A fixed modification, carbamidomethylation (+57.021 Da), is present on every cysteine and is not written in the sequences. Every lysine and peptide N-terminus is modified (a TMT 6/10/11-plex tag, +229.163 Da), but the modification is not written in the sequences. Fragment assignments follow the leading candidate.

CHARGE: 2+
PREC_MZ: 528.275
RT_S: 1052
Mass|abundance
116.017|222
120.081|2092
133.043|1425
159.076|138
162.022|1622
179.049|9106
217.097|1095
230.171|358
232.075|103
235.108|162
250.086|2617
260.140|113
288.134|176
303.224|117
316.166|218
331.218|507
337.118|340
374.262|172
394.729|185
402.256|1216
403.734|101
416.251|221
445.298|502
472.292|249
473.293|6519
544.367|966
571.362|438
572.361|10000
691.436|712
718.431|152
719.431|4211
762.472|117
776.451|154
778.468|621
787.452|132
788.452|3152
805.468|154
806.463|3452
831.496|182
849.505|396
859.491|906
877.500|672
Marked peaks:
  120.081 immonium F
  133.043 immonium C(cam)
  159.076 int(SA)
  179.049 y1
  217.097 int(FS-18)
  230.171 tag ion
  232.075 y2-18
  235.108 int(FS)
  250.086 y2
  303.224 a1
  331.218 b1
  337.118 y3
  374.262 a2
  402.256 b2
  445.298 a3
  473.293 b3
  544.367 a4
  572.361 b4
  691.436 a5
  719.431 b5
  778.468 a6
  788.452 b6-18
  806.463 b6
  849.505 a7
  859.491 b7-18
  877.500 b7
Proposed sequence: TAAVFSAC [0.99]
Formula: C43[13C]4H75N10[15N]O14S
Calculated mass: 1054.5320 Da
Cleavages seen: 7 of 7
Precursor neutral mass: 1054.535 Da
Peptide ends: one end was not made by the enzyme

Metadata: The origin of the sample is Chlamydomonas reinhardtii. The study examines extracellular vesicles released by the green microalga Chlamydomonas reinhardtii at different growth stages and under nitrogen depletion. EV proteomes were compared across logarithmic growth, nitrogen depletion and plateau (stationary) stage cultures, each in triplicate. The enzyme used for digestion was trypsin. Acquired on Orbitrap Fusion with HCD.